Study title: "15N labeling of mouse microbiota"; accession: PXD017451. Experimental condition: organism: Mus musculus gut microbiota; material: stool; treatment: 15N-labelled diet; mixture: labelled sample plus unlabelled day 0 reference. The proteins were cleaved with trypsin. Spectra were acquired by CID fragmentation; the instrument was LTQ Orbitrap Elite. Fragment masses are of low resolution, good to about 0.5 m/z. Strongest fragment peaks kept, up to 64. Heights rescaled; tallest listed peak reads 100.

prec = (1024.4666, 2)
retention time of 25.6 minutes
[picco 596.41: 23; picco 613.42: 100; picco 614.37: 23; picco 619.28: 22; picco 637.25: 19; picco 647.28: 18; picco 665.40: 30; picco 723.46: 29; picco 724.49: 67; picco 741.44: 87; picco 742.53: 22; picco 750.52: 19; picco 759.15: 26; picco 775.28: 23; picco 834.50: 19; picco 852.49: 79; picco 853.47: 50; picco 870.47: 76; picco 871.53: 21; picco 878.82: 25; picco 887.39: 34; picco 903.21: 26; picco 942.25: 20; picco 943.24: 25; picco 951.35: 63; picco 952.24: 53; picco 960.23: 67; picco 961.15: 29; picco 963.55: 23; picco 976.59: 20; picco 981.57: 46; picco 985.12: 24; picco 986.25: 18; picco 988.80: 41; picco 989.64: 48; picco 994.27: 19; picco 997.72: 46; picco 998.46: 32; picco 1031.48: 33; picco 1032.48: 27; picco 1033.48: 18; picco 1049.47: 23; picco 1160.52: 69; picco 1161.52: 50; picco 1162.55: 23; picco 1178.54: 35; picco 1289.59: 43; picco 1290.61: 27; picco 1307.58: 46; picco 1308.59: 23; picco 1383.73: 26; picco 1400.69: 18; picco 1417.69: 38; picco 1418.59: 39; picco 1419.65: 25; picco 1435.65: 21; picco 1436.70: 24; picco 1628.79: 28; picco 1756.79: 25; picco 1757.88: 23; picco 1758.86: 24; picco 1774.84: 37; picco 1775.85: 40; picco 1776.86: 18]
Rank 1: EQQQEQQQEEQPLEVR plus a sodium ion in place of a proton (+21.982 Da), site not determined (weak, 40%)
Fragment annotation: 613.42 = y5, 741.44 = y6, 870.47 = y7, 1160.52 = b9-H2O, 724.49 = y6-NH3, 1161.52 = b9-H2O 13C, 1307.58 = b10, 1289.59 = b10-H2O, 1775.85 = b14 13C, 1418.59 = b11-NH3, 1774.84 = b14, 1178.54 = b9, 1031.48 = b8-H2O, 665.40 = b5, 723.46 = y6-H2O, 1628.79 = b13-NH3, 1290.61 = b10-H2O 13C, 1383.73 = y11, 1419.65 = b11-NH3 13C, 1756.79 = b14-H2O, 775.28 = b6-H2O, 1308.59 = b10 13C, 614.37 = y5 13C, 596.41 = y5-NH3, 1757.88 = b14-H2O 13C, 1049.47 = b8, 742.53 = y6 13C, 1435.65 = b11, 871.53 = y7 13C, 637.25 = a5, 647.28 = b5-H2O